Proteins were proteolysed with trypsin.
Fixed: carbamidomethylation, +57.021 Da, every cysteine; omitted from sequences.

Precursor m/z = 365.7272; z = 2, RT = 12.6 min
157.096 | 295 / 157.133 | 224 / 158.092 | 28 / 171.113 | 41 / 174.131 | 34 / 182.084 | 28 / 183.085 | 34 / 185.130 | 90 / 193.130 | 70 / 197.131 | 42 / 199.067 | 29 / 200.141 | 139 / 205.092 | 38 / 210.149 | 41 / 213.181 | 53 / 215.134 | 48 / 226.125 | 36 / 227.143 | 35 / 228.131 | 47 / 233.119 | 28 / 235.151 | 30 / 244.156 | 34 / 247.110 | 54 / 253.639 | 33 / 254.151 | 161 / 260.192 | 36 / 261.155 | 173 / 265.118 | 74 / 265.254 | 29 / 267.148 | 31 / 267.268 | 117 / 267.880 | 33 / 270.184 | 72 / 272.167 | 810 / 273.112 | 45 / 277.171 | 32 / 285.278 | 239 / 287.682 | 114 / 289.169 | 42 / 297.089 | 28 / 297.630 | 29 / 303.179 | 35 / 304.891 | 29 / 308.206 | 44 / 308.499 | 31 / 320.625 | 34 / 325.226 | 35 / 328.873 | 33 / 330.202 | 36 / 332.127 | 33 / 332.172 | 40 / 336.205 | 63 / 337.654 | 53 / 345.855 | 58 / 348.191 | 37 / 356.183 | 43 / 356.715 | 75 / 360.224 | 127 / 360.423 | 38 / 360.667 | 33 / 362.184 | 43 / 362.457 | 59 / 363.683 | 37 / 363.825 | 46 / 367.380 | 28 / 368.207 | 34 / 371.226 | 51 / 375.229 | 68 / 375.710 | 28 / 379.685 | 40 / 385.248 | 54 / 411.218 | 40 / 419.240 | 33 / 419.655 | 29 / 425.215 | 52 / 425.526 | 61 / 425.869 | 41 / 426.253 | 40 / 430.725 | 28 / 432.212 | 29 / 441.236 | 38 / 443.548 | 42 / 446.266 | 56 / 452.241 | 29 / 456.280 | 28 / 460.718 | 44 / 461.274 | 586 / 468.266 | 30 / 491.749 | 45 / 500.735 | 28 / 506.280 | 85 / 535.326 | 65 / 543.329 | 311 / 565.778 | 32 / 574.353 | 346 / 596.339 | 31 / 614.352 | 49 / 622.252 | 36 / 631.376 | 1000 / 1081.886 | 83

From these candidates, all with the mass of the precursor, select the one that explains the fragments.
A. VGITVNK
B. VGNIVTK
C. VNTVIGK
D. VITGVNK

The answer is A.

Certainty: very likely
Marked peaks: 157.096: b2, 261.155: y2, 270.184: b3, 287.682: y5^2, 356.715: parent-H2O^2, 360.224: y3, 371.226: b4, 461.274: y4, 574.353: y5, 614.352: y6-NH3, 631.376: y6